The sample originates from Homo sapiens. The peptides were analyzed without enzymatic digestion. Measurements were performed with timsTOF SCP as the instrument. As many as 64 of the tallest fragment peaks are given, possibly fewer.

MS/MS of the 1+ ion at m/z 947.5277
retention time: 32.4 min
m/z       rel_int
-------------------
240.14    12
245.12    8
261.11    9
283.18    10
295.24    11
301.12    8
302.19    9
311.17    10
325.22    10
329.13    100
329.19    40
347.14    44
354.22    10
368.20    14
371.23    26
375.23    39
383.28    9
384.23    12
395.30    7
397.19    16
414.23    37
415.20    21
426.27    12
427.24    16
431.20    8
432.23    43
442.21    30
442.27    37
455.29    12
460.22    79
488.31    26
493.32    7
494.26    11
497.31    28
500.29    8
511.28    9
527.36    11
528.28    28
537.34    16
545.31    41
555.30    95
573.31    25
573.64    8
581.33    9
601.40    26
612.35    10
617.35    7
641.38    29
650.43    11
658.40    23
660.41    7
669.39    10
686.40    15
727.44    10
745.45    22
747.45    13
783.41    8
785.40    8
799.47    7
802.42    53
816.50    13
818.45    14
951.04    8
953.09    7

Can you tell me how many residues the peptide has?
9 residues.

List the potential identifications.
* MAGSLLLDK | 0.99

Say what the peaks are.
ion	m/z
y3+	375.23
y4+	488.31
y5+	601.40
y7+	745.45
y8+	816.50
b4+	347.14
b5+	460.22
b6+	573.31
b7+	686.40
y7-H2O+	727.44
y8-NH3+	799.47
b4-H2O+	329.13
b5-H2O+	442.21
b6-H2O+	555.30
b8-H2O+	783.41
a5+	432.23
a6+	545.31
a7+	658.40
int. AGSL	329.19
int. GSLL	371.23
int. LLLD	455.29

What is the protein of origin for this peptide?
Cytoplasmic FMR1-interacting protein 1 (CYFIP1, Q7L576), residues 717 to 725.

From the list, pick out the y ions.
y3, y4, y5, y7 and y8.